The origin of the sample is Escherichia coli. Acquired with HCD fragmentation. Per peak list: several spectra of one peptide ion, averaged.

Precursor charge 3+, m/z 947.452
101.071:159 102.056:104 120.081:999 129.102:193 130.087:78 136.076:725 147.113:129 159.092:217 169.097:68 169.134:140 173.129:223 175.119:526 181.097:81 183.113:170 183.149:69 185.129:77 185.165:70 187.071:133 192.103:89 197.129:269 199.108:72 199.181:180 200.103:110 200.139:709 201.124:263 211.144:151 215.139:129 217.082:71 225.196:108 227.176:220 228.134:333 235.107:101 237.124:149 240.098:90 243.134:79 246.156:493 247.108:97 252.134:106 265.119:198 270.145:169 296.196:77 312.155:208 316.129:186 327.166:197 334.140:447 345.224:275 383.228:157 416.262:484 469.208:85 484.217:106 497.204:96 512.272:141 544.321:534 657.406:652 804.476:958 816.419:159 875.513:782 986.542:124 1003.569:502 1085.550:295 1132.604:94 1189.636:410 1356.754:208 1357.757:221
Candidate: YTSYPTALEFSEDFGEQAFLQAVAR - very strong, 99%
Formula: C130H186N30O42 | Monoisotopic mass: 2839.3341 Da | Protein match: Oxygen-independent coproporphyrinogen III oxidase (hemN, P32131) | Residues: 23-47
Matched peaks: 101.071 -> imm. Q; 102.056 -> imm. E; 120.081 -> imm. F; 136.076 -> imm. Y; 175.119 -> y1; 181.097 -> PT-H2O internal; 185.129 -> AL internal; 187.071 -> GE internal; 199.108 -> PT internal; 200.103 -> QA internal; 215.139 -> LE-CO internal; 217.082 -> SE internal; 235.107 -> FS internal; 237.124 -> a2; 243.134 -> LE internal; 246.156 -> y2; 247.108 -> b2-H2O; 252.134 -> PTA-H2O internal; 265.119 -> b2; 270.145 -> PTA internal; 334.140 -> b3-H2O; 345.224 -> y3; 383.228 -> PTAL internal; 416.262 -> y4; 497.204 -> b4-H2O; 512.272 -> PTALE internal; 544.321 -> y5; 657.406 -> y6; 804.476 -> y7; 875.513 -> y8; 986.542 -> y9-NH3; 1003.569 -> y9; 1132.604 -> y10; 1189.636 -> y11